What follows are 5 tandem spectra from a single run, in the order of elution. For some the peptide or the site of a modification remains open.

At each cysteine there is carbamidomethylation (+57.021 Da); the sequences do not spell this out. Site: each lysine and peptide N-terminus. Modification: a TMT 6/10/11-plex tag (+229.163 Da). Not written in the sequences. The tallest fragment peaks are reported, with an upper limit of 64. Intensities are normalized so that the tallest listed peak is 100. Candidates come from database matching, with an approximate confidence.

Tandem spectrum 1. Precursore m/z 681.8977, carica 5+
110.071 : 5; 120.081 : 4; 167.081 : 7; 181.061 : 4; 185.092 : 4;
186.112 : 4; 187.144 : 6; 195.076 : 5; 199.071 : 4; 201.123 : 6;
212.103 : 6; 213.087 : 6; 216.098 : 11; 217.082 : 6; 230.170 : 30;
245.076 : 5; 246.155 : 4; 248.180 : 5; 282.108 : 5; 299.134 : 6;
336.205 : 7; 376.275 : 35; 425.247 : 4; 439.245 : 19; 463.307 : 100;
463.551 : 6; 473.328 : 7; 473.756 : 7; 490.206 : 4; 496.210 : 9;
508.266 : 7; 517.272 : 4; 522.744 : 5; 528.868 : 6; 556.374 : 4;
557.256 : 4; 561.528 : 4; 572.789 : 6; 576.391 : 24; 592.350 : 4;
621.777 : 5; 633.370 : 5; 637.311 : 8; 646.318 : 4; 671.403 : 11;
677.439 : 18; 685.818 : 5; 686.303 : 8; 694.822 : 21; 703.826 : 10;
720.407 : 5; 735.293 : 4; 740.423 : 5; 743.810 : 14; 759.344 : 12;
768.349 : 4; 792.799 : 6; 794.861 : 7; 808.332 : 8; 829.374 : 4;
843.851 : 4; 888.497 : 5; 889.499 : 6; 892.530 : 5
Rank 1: GLRDS[+79.9663]HS[+79.9663]S[+79.9663]EEDEASSQTDLSQTISK, 90%
Theoretical neutral mass: 3404.4465 Da
Backbone bonds with an ion: 8 of 24
Annotated peaks:
y2 463.307
y1 376.275
intact tag 230.170
y3 576.391
b6-H3PO4++ 439.245
y4 677.439
b4 671.403
internal SQ 216.098
b4++ 336.205
b11-H3PO4++ 792.799
internal TD 217.082
internal LS 201.123
b5-H3PO4 740.423
internal ED 245.076
y6 892.530
b7-H3PO4++ 522.744
imm H 110.071
b11+++ 561.528
internal TD-H2O 199.071
b3 556.374

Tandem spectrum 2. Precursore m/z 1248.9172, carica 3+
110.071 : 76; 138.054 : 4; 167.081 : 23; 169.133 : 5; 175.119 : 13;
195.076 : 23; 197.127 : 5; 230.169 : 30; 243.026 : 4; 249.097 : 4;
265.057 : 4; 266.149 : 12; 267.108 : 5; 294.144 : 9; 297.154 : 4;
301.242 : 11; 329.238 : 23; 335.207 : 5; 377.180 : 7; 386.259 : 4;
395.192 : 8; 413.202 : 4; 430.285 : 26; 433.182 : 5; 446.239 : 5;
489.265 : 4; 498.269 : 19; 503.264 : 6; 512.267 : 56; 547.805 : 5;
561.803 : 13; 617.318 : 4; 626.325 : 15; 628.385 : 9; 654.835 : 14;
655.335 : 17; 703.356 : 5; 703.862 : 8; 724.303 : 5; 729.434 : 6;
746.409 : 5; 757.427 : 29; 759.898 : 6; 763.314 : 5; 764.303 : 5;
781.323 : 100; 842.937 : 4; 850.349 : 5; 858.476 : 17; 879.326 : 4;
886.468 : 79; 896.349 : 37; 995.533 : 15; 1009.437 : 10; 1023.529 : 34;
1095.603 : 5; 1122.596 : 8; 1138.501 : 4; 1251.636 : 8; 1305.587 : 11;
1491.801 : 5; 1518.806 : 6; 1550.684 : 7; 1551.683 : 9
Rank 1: VTPTEEHVEGPLPS[+79.9663]PVTNGTSPAQLN[+0.9840]GGSACSSR as its M+1 isotope, 90%
Theoretical neutral mass: 3742.7349 Da
Backbone bonds with an ion: 18 of 33
Annotated peaks:
y8 781.323
b6 886.468
imm H 110.071
b7++ 512.267
y9 896.349
b7 1023.529
intact tag 230.169
b5 757.427
b2 430.285
b1 329.238
b10++ isotope 655.335
a6 858.476
a7 995.533
b9++ 626.325
b10++ 654.835
b8++ 561.803
y1 175.119
y13 1305.587
a1 301.242
y10 1009.437
b4 628.385
y16 isotope 1551.683
b11++ isotope 703.862
b8 1122.596
b9 1251.636
y16 1550.684
b7-H2O++ 503.264
a5 729.434
b12++ 759.898
b12 1518.806
internal PV-CO 169.133
y8-H2O 763.314
b11++ 703.356
y8-NH3 764.303
internal EH 267.108
internal PV 197.127
y7 724.303
b9-H2O++ 617.318
internal PS[+79.9663] 265.057
y9-NH3 879.326
internal PAQ 297.154
b14-H3PO4++ 842.937
internal EH-H2O 249.097

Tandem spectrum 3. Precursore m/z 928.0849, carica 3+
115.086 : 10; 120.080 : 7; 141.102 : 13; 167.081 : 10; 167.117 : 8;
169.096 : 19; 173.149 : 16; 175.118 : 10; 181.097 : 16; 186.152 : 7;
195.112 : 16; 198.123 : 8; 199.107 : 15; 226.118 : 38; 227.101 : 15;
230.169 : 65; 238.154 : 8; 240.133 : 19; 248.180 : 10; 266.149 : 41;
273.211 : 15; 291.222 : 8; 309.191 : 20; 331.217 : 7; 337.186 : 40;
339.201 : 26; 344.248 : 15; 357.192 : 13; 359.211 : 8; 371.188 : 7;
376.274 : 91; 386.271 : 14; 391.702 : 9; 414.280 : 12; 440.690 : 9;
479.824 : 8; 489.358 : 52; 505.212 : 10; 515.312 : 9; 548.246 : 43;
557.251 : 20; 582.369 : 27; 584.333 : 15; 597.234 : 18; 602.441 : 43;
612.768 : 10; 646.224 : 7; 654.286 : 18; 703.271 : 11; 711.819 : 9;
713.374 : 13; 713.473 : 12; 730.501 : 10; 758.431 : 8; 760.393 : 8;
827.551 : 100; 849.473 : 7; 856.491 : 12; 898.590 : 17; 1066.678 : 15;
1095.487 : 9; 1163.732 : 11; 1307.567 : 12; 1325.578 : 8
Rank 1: RES[+79.9663]ES[+79.9663]ES[+79.9663]DETPPAAPQLIK, 90%; or RES[+79.9663]ES[+79.9663]ESDET[+79.9663]PPAAPQLIK, 5%
The site of the modification is ambiguous.
Theoretical neutral mass: 2781.2318 Da
Backbone bonds with an ion: 10 of 18
Annotated peaks (best match):
y5 827.551
y1 376.274
intact tag 230.169
y2 489.358
y3 602.441
internal PPA 266.149
internal PPAA 337.186
internal PQ 226.118
y9++ 582.369
internal PQL 339.201
internal PA 169.096
internal PAA 240.133
y6 898.590
internal PP 195.112
internal TP-H2O 181.097
b3-H3PO4 584.333
y8 1066.678
internal TP 199.107
b1 386.271
b4-H3PO4 713.374
internal PA-CO 141.102
b4-H3PO4++ 357.192
y4-NH3 713.473
y5++ 414.280
y9 1163.732
y4 730.501
b6-H3PO4++ 505.212
b2 515.312
b5-H3PO4++ 440.690
internal PQ-CO 198.123
internal PP-CO 167.117
b8-H3PO4++ 646.224

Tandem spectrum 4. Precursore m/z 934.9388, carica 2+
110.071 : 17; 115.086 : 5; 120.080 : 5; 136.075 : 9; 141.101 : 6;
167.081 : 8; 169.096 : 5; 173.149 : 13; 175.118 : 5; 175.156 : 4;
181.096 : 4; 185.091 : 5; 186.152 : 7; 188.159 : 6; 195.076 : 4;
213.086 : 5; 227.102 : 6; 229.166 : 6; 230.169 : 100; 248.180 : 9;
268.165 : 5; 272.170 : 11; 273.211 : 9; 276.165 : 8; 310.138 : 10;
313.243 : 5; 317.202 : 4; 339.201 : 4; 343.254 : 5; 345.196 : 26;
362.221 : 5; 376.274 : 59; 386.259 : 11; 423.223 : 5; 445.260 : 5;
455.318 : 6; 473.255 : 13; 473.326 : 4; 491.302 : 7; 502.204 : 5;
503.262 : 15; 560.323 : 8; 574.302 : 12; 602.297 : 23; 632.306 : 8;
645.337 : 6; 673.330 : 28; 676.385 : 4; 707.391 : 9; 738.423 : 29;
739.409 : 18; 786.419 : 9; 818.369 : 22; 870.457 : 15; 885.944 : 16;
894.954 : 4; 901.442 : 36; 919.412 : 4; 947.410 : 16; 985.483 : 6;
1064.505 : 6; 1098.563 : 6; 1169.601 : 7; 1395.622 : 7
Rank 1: DQEALDYFS[+79.9663]DK, 99%
Theoretical neutral mass: 1867.8647 Da
Backbone bonds with an ion: 9 of 10
Annotated peaks:
intact tag 230.169
y1 376.274
b6 901.442
b4 673.330
b1 345.196
b3 602.297
precursor-H3PO4++ 885.944
y5-H3PO4 870.457
b2 473.255
a3 574.302
imm Y 136.075
b5 786.419
y4-H3PO4 707.391
y3-H3PO4 560.323
b10-H3PO4 1395.622
y2 491.302
y8-H3PO4 1169.601
a4 645.337
y7-H3PO4 1098.563
b7 1064.505
y6-H3PO4 985.483
a2 445.260
imm F 120.080
a1 317.202

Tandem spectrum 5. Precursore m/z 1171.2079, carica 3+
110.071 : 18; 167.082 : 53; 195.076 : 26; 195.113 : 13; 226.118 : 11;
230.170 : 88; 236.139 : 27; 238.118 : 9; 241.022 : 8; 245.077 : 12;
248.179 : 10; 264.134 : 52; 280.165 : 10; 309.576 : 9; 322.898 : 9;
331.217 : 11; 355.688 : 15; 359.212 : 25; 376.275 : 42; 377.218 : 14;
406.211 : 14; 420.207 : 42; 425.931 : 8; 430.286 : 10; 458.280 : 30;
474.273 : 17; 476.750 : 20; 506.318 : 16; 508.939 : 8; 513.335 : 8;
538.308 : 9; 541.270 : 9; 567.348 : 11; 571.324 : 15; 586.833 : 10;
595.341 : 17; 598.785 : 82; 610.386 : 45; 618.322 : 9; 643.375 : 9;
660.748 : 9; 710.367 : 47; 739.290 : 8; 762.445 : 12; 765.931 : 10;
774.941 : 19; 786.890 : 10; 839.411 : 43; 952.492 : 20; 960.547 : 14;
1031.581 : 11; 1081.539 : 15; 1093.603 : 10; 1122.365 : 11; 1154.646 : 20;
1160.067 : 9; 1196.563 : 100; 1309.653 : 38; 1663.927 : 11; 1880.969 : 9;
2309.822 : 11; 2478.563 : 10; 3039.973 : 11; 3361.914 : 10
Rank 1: EVHDELEDLPS[+79.9663]PPPPLS[+79.9663]PPPTTS[+79.9663]PHK, 80%; or EVHDELEDLPS[+79.9663]PPPPLS[+79.9663]PPPT[+79.9663]TSPHK, 5%; or EVHDELEDLPS[+79.9663]PPPPLS[+79.9663]PPPTT[+79.9663]SPHK, 5%
The site of the modification is ambiguous.
Annotated peaks (best match):
b8 1196.563
intact tag 230.170
b8++ 598.785
b4 710.367
y3 610.386
b5 839.411
y1 376.275
b5++ 420.207
b9 1309.653
b2 458.280
b1 359.212
b6++ 476.750
b6 952.492
imm H 110.071
b3 595.341
b7 1081.539
b4++ 355.688
internal PP 195.113
internal DE 245.077
a3 567.348
a1 331.217
y9-H3PO4++ 586.833
a2 430.286
b12-H3PO4++ 786.890
y8-H3PO4++ 538.308
b7++ 541.270
y2 513.335

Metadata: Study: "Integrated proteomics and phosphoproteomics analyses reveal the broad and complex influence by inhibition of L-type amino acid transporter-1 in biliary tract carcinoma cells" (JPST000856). Species: Homo sapiens. Recorded for this sample: strain: HuCCT1; material: biliary tract cancer cells; extract: IMAC phosphopeptide enrichment. Proteolysis was carried out with trypsin. The measurements were made on Q Exactive.